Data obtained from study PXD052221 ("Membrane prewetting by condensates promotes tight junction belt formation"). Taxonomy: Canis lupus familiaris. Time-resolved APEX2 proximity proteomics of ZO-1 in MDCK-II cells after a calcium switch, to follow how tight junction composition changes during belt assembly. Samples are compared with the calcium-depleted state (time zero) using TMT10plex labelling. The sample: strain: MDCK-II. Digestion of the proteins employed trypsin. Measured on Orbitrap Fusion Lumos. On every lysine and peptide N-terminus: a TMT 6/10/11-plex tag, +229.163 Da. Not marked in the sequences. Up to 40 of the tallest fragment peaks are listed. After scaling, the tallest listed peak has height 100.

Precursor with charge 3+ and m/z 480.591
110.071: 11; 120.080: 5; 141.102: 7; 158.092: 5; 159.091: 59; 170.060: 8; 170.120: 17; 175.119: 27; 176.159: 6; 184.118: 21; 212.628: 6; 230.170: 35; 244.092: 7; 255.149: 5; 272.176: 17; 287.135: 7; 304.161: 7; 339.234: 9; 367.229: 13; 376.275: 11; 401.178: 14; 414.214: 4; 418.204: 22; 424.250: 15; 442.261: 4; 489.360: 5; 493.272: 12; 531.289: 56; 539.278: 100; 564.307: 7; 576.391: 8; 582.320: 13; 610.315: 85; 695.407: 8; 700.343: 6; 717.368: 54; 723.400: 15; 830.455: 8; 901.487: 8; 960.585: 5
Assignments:
ion	m/z
y1 +R	175.119
y2 +E	304.161
y3 +N	418.204
y4 +L	531.289
y5 +W	717.368
y6 +L	830.455
y7 +A	901.487
b1 +H	367.229
b1^2+	184.118
b2 +G	424.250
b2^2+	212.628
b3 +N[+0.9840]	539.278
b4 +A	610.315
b5 +L	723.400
y1-NH3	158.092
y2-NH3	287.135
y3-NH3	401.178
y5-NH3	700.343
a1	339.234
a4	582.320
a5	695.407
int NE	244.092
int WLN	414.214
imm. H	110.071
imm. W	159.091
tag ion	230.170
Peptide candidates:
1. HGN[+0.9840]ALWLNER - 99%
Mods: deamidation on N3 | Cleavages seen: 9 of 9 | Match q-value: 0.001 | Measured neutral mass: 1438.751 Da